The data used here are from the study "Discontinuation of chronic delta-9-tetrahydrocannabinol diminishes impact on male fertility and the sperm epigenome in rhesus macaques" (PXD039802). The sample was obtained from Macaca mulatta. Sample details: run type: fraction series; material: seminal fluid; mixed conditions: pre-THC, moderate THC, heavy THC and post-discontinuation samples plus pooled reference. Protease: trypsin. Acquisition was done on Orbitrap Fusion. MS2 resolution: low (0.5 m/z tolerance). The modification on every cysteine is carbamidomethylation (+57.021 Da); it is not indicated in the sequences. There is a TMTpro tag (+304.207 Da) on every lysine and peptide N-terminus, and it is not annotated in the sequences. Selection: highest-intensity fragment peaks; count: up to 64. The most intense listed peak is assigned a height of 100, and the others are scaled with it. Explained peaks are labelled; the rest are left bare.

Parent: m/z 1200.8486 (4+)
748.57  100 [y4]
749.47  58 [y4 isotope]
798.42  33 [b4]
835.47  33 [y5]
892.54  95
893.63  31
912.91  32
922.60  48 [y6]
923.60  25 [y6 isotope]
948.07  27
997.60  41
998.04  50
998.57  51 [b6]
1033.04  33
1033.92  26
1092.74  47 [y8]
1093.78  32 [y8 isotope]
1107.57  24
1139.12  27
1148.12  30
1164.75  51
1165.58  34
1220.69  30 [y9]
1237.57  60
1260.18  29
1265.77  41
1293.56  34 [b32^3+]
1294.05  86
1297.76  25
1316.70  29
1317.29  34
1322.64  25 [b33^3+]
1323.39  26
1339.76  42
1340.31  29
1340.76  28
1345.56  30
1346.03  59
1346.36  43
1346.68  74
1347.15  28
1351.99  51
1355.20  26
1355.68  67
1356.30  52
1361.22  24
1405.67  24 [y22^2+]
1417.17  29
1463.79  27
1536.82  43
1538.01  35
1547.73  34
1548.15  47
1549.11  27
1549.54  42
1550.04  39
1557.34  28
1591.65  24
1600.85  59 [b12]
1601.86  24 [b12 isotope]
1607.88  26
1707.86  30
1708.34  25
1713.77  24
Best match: DNTYSLSSTLTLSSTDYQSHNVYACEVTHQGLSSPVTK picked at isotope +1
Estimated confidence: low, 40%
Other contenders: DNTYSLSSTLTLSSTDYQSHN(+0.98)VYACEVTHQGLSSPVTK, low, 40%
Measured neutral mass: 4799.365 Da (M+1 peak)